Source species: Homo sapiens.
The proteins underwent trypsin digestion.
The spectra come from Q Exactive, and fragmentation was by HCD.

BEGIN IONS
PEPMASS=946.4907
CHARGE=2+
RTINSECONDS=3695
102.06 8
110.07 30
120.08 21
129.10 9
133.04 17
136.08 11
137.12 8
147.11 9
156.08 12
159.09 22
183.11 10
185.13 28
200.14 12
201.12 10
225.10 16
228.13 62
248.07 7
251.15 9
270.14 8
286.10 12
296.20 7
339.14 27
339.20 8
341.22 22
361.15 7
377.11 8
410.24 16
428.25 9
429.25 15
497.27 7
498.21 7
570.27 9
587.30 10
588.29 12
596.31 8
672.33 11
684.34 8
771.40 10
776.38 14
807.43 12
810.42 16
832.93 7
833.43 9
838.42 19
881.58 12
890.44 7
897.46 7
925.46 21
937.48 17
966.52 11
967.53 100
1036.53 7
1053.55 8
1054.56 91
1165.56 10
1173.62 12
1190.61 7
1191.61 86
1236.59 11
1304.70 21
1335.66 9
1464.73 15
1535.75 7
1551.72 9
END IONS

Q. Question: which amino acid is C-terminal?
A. R, arginine.

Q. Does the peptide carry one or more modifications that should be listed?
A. Yes. To report: carbamidomethylation on C5 and a heavy SILAC label on R16.

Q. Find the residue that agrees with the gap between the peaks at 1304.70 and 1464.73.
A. Gap: 160.03 | Match: cysteine (C) with carbamidomethylation | Residue mass: 160.03

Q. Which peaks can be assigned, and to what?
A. 185.13 = y1 +R[+10.0083]; 429.25 = y3 +LM; 672.33 = y5 +NE; 771.40 = y6 +V; 967.53 = y8 +PV; 1054.56 = y9 +S; 1191.61 = y10 +H; 596.31 = y10++; 1304.70 = y11 +I; 1464.73 = y12 +C[+57.0215]; 776.38 = y13++ +S; 832.93 = y14++ +L; 228.13 = b2 +LN; 341.22 = b3 +L; 428.25 = b4 +S; 588.29 = b5 +C[+57.0215]; 838.42 = b7 +IH; 925.46 = b8 +S; 1173.62 = y10-H2O; 587.30 = y10-H2O++; 410.24 = b4-H2O; 570.27 = b5-H2O; 684.34 = b6-NH3; 200.14 = a2; 810.42 = a7; 897.46 = a8; 937.48 = parent-H2O++; 183.11 = int LS-H2O; 201.12 = int LS; 225.10 = int HS; 248.07 = int SC[+57.0215]; 251.15 = int IH; 296.20 = int PVV; 361.15 = int LSC[+57.0215]; 498.21 = int SC[+57.0215]IH; 102.06 = immonium E; 110.07 = immonium H; 133.04 = immonium C(cam); 833.43 = y14++ M+1

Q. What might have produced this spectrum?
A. {"LNLSC[+57.0215]IHSPVVNELMR[+10.0083]": 0.99}